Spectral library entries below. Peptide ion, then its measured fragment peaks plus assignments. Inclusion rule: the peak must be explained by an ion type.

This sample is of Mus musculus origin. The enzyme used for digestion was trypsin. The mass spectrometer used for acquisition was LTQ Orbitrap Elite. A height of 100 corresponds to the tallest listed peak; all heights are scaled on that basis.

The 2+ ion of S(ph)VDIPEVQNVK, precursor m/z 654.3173
(147.11;3) y1;
(169.10;5) b2-H3PO4;
(227.10;4) internal PE;
(239.08;4) a2;
(267.07;5) b2;
(284.12;46) b3-H3PO4;
(326.17;3) internal DIP;
(342.18;3) internal VQN;
(343.20;3) y3-NH3;
(360.22;4) y3;
(382.10;23) b3;
(397.21;8) b4-H3PO4;
(407.23;14) y7^2+;
(454.23;4) internal PEVQ;
(463.77;4) y8^2+;
(488.28;5) y4;
(568.27;7) internal PEVQN;
(587.35;5) y5;
(667.34;8) internal PEVQNV;
(716.39;5) y6;
(795.44;3) y7-H2O;
(796.42;3) y7-NH3;
(813.45;100) y7;
(926.53;9) y8;
(1041.56;10) y9
Match confidence: high, 99%